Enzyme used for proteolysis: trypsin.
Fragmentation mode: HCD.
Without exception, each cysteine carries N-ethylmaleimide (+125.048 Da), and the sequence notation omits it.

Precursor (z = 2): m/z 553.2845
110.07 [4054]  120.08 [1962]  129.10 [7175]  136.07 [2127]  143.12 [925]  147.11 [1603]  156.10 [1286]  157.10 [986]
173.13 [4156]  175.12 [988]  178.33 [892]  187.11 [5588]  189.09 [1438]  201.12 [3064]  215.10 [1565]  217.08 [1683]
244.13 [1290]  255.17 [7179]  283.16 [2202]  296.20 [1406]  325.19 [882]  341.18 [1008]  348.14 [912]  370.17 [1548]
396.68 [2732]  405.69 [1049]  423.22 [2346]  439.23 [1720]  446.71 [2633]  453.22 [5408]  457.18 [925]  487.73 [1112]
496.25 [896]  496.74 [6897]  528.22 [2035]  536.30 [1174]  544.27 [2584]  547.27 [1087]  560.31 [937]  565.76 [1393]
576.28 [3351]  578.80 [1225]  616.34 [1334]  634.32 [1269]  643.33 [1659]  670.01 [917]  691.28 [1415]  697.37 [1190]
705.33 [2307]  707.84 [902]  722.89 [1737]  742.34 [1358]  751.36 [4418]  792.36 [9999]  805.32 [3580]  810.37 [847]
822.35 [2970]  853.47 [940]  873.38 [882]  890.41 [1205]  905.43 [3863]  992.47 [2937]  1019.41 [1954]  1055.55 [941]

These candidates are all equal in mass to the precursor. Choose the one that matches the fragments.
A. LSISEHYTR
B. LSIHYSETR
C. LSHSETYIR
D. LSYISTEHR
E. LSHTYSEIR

A

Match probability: 0.99
What each peak is:
| m/z | ion |
|---|---|
| 110.07 | immonium H |
| 136.07 | immonium Y |
| 173.13 | a2 |
| 175.12 | y1 |
| 189.09 | internal-SE-CO |
| 201.12 | b2 |
| 217.08 | internal-SE |
| 296.20 | b3-H2O |
| 396.68 | y6++ |
| 439.23 | y3 |
| 453.22 | y7++ |
| 487.73 | y8-H2O++ |
| 496.74 | y8++ |
| 544.27 | parent-H2O++ |
| 576.28 | y4 |
| 705.33 | y5 |
| 792.36 | y6 |
| 905.43 | y7 |
| 992.47 | y8 |